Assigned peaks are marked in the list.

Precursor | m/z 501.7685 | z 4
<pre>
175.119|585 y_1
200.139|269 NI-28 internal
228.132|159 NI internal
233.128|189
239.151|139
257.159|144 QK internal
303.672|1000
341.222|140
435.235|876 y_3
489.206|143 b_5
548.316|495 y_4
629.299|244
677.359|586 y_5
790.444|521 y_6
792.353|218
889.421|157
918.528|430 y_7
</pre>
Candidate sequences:
1) MTANAENILQKLELPYR (90%)
Calculated mass: 2003.0510 Da | Precursor error: -3.0 ppm | Backbone bonds with an ion: 7 of 16 | From protein: Serine--tRNA ligase (serS, Q8DSB7) | Observed mass: 2003.045 Da

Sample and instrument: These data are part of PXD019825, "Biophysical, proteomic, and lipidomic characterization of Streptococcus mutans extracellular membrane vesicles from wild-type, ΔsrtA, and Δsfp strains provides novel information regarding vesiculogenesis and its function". Sample species: Streptococcus mutans serotype C. Bligh and Dyer protein extraction, trypsin/Lys-C digestion, nanoLC on C18 with a 260 min gradient, Q Exactive HF Orbitrap, label-free, data-dependent acquisition. Conditions of this sample: material: cytoplasmic membrane; medium: Terleckyj defined medium; genotype: wild type. Digestion protease: trypsin. Measurements were performed with Q Exactive HF as the instrument.